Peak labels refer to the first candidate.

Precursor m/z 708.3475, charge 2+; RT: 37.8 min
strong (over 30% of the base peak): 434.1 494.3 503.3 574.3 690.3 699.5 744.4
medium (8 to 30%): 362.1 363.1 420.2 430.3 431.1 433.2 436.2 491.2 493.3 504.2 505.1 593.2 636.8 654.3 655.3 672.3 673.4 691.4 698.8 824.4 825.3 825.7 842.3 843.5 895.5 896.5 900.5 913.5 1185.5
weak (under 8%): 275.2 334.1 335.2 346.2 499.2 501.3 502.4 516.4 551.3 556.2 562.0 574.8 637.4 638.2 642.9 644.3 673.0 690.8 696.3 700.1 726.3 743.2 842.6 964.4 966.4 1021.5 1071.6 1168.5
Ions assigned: b5-NH3 at 499.2 | y5 at 503.3 | y5 M+1 at 504.2 | b5 at 516.4 | b6-NH3 at 556.2 | y6 at 574.3 | y14++ at 642.9 | a7 at 644.3 | b7-H2O at 654.3 | b7-NH3 at 655.3 | b7 at 672.3 | y7 at 673.4 | parent-H2O++ at 699.5 | b8 at 743.2 | y8 at 744.4 | b9-H2O at 824.4 | y9 at 843.5 | b10-H2O at 895.5 | b10-NH3 at 896.5 | y10 at 900.5 | b10 at 913.5 | y12 at 1071.6 | y13-NH3 at 1168.5 | y13 at 1185.5
Proposed sequence: MVNGNGVAVAPDGSK (prob. 0.99)
PTMs: none
Calculated monoisotopic mass: 1414.6875 Da
Bond coverage: 9 of 14
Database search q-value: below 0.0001
Protein's organism: Prymnesium parvum

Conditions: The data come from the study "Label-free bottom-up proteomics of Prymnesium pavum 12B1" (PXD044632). Taxon: Prymnesium parvum. Experimental condition: strain: 12B1; material: lyophilized cell pellet; extract: tryptic peptides (urea/SDS lysate). Cleavage enzyme: trypsin. The mass spectrometer used was Orbitrap Fusion, with CID as the fragmentation method. Fragment masses are of low resolution, good to about 0.5 m/z.